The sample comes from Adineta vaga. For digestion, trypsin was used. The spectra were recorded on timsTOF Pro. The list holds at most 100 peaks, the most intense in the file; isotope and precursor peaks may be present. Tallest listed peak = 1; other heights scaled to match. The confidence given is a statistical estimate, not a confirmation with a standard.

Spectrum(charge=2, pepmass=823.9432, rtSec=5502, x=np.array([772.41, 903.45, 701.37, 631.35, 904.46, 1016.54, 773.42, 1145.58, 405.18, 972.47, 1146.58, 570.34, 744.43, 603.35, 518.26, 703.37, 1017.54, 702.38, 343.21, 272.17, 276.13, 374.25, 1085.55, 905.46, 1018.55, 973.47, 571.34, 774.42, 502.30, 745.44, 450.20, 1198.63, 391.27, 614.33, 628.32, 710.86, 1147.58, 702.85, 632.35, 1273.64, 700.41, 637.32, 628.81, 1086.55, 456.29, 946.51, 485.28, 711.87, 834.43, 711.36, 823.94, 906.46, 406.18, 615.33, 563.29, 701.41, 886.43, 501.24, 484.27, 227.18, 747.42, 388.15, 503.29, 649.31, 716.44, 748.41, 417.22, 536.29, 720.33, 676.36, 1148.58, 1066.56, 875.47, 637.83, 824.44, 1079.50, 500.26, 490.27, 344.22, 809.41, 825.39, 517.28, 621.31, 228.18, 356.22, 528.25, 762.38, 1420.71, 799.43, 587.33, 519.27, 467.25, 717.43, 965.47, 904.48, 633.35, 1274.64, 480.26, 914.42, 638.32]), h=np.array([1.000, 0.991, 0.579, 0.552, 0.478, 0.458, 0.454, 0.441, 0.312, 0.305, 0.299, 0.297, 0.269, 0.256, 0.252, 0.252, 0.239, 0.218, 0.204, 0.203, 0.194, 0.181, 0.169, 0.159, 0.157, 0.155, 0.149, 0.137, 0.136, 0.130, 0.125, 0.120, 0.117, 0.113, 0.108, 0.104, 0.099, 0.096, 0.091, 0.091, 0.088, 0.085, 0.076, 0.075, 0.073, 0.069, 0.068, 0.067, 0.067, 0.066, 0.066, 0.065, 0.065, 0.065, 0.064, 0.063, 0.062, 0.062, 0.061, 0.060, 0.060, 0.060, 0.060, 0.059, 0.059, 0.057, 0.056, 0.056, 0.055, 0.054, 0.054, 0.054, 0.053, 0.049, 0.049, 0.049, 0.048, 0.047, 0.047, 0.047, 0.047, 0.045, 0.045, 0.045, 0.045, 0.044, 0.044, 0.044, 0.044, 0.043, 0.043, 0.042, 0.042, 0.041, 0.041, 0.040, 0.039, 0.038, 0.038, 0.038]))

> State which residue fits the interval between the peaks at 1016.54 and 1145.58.
The gap is 129.04, which matches glutamate (E), residue mass 129.04.

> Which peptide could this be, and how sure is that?
LLFQELMAMNIAPR
Match probability: 99%
Lower-ranked matches: none

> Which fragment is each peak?
b2 = 227.18; y2 = 272.17; int(FQ) = 276.13; y3 = 343.21; y3 13C = 344.22; b3 = 374.25; int(FQE) = 405.18; int(FQE) 13C = 406.18; y4 = 456.29; b4-17 = 485.28; y9-17^2+ = 500.26; b4 = 502.30; int(LFQE) = 518.26; int(LFQE) 13C = 519.27; y5 = 570.34; y5 13C = 571.34; a5 = 603.35; b5-17 = 614.33; b5-17 13C = 615.33; y11-18^2+ = 628.32; y11-18^2+ 13C = 628.81; b5 = 631.35; b5 13C = 632.35; y11^2+ = 637.32; y6 = 701.37; y6 13C = 702.38; y12^2+ = 710.86; y12^2+ 13C = 711.36; a6 = 716.44; b6 = 744.43; b6 13C = 745.44; y7 = 772.41; y7 13C = 773.42; y7 13C2 = 774.42; precursor^2+ = 823.94; precursor^2+ 13C = 824.44; b7 = 875.47; y8-17 = 886.43; y8 = 903.45; y8 13C = 904.46; y8 13C2 = 905.46; y8 13C3 = 906.46; b8 = 946.51; y9 = 1016.54; y9 13C = 1017.54; y9 13C2 = 1018.55; y10 = 1145.58; y10 13C = 1146.58; y10 13C2 = 1147.58; y10 13C3 = 1148.58; y11 = 1273.64; y11 13C = 1274.64; y12 = 1420.71
Apparently also in the isolation window: SSGFALIYDTLDFAK [z=2] - b5 = 450.20; y7 = 809.41; y8 = 972.47; y9 = 1085.55